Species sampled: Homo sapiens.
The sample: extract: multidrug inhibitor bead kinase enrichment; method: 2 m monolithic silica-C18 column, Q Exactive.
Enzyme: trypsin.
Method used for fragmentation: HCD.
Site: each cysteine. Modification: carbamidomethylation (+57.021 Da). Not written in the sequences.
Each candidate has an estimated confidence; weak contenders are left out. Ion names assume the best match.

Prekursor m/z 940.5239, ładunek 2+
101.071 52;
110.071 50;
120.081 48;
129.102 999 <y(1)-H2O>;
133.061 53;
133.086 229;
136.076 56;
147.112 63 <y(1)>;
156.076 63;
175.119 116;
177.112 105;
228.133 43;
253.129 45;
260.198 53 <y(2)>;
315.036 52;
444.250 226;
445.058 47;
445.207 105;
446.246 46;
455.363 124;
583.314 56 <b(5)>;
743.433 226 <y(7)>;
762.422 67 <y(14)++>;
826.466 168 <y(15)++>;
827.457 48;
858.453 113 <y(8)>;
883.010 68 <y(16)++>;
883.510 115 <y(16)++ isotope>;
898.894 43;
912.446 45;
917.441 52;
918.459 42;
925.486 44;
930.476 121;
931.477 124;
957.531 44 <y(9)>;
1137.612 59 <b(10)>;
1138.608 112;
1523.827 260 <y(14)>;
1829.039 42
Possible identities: {"DIKPQ(deam)NLLVDPDTAVLK": "fair, 80%", "DIKPQN(deam)LLVDPDTAVLK": "speculative, 20%"}
Protein's organism: Homo sapiens; Neutral mass: 1879.033 Da